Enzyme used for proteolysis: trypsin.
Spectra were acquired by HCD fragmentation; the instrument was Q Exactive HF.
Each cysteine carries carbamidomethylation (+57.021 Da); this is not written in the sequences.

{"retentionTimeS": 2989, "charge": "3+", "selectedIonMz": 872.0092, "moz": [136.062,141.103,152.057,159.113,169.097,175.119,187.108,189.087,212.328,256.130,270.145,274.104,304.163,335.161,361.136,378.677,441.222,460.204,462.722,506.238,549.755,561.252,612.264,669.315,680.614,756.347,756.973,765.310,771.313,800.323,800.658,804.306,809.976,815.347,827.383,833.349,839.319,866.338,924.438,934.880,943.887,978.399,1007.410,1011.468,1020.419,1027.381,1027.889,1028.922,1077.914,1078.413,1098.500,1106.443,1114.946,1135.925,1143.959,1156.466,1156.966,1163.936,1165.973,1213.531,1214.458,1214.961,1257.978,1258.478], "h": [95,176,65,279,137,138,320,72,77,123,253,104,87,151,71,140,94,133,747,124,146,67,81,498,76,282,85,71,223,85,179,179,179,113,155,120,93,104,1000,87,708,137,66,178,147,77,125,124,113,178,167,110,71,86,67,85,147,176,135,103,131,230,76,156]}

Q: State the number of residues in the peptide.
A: 24 residues long.

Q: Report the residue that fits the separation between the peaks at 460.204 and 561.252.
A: The spacing comes out at 101.048. That corresponds to threonine (T), residue mass 101.048.

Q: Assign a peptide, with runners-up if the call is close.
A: VSTGDTS(ph)PCGTEEDSSPASPMHER, probability 99%

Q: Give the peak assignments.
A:
y8: 924.438
y8++: 462.722
y17++: 943.887
y5: 669.315
b2: 187.108
y6: 756.347
a2: 159.113
b3-H2O: 270.145
y22++ 13C: 1214.961
y22+++: 809.976
y9: 1011.468
y19++ 13C: 1078.413
y21++: 1163.936
y10: 1098.500
y23++ 13C: 1258.478
y7: 827.383
y5++: 335.161
y10++: 549.755
y6++: 378.677
y1: 175.119
y18-H3PO4++: 978.399
b2-H2O: 169.097
b5: 460.204
y22++: 1214.458
y18++ 13C: 1027.889
y9++: 506.238
y19-H3PO4++: 1028.922
SPA internal: 256.130
y19++: 1077.914
y15++: 815.347
TGD internal: 274.104
prec-NH3+++: 866.338
y11: 1213.531
y3: 441.222
y2: 304.163
y17-H2O++: 934.880
y18++: 1027.381
y23++: 1257.978
ST internal: 189.087
y21-H3PO4++: 1114.946
STGD internal: 361.136
b6: 561.252